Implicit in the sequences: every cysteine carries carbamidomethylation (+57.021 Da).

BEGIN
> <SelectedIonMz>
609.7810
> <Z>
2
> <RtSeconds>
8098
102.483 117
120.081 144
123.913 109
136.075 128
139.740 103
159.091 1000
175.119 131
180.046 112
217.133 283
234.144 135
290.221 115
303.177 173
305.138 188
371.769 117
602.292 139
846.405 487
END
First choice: DAWPFPSDQR (very likely, 90%)
Elemental formula: C55H75N15O17 | Theoretical neutral mass: 1217.5465 Da | Precursor mass error: +0.7 ppm | Share of listed intensity explained: 60% | Cleavages seen: 4 of 9 | From protein: Protein transport protein SEC23 (LOC112290637, A9T752) | Location: 264-273 | Stretches of unproven order: D1-W3, P4-F5, P6-D8
Assigned peaks: y1 (175.12), y2 (303.18), y5 (602.29), y7 (846.41), immonium F (120.08), immonium W (159.09)

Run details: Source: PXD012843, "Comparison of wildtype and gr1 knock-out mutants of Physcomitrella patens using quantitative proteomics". The biological source of the sample is Physcomitrium patens. Experimental condition: material: protonema; treatment: low light; mixed genotypes: wild type background (plastid roGFP2 sensor line) and gr1 knockout. Protease: trypsin. MS2 spectra: HCD, acquired on Q Exactive.